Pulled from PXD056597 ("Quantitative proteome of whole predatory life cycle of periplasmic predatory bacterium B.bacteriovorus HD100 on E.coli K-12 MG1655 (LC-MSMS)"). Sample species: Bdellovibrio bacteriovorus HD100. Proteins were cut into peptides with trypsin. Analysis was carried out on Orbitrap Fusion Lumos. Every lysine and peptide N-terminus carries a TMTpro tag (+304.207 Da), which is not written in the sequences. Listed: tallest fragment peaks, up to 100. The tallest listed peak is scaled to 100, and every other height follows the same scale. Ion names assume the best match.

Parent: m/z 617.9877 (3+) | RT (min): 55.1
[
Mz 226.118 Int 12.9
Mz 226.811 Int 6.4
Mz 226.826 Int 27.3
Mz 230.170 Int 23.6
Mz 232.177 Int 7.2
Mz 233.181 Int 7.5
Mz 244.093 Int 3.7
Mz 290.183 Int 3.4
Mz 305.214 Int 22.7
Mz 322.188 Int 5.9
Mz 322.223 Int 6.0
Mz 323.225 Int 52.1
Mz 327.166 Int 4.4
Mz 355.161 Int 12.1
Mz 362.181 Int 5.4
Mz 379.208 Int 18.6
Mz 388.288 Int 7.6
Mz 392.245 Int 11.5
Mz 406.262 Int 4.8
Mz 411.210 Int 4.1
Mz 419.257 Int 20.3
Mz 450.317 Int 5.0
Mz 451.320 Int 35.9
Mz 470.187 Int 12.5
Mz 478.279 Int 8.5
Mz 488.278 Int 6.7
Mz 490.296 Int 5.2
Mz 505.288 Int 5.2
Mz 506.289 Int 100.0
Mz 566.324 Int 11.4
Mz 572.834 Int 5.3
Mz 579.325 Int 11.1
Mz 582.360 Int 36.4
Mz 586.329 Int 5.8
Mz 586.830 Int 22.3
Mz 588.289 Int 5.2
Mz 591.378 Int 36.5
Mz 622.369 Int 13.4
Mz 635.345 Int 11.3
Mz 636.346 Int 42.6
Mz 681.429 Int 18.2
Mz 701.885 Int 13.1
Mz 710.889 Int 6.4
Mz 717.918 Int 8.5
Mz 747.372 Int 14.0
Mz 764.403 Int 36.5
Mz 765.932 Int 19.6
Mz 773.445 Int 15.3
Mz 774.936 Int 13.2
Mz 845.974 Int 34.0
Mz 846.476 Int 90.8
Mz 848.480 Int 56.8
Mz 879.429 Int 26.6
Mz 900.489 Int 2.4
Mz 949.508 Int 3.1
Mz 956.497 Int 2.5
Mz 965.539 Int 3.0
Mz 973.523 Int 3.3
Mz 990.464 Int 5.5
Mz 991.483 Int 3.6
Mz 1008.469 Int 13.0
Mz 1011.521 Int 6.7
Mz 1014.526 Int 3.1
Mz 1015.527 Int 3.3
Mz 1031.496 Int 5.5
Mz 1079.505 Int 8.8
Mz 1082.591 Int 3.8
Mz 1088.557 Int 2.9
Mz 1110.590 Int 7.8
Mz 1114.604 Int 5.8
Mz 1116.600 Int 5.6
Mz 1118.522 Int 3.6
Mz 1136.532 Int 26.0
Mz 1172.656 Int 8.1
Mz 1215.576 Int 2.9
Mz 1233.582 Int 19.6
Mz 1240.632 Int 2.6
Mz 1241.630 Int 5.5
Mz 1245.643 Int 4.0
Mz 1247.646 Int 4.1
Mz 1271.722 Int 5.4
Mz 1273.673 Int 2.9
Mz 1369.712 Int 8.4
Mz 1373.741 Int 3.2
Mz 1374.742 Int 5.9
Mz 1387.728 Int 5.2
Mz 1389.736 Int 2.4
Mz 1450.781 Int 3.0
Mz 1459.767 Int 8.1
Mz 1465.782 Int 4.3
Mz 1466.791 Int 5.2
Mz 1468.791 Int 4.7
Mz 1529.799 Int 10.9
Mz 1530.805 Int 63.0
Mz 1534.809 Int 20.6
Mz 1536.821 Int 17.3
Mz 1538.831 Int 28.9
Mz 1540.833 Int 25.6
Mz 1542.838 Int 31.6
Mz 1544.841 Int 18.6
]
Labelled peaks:
| m/z | ion |
|---|---|
| 322.188 | y2 |
| 379.208 | y3 |
| 478.279 | y4 |
| 579.325 | y5 |
| 636.346 | y6 |
| 764.403 | y7 |
| 879.429 | y8 |
| 1008.469 | y9 |
| 1079.505 | y10 |
| 1136.532 | y11 |
| 1233.582 | y12 |
| 392.245 | b1 |
| 506.289 | b2 |
| 773.445 | b5 |
| 973.523 | b7 |
| 1088.557 | b8 |
| 362.181 | y3-NH3 |
| 747.372 | y7-NH3 |
| 990.464 | y9-H2O |
| 1118.522 | y11-H2O |
| 1215.576 | y12-H2O |
| 488.278 | b2-H2O |
| 956.497 | b7-NH3 |
| 591.378 | a3 |
| 226.118 | int. PGA |
| 355.161 | int. PGAE |
| 470.187 | int. PGAED |
| 305.214 | tag ion |
Call: SNLPGAEDQGTVGFR
Certainty: 99%
Mods: only the fixed ones
Formula: C73[13C]7H127N21[15N]2O27
Calculated mass: 1850.9447 Da
Error: -1.9 ppm
Matched intensity: 34%
Backbone bonds with an ion: 13 of 14
Order not shown by the fragments: F14-R15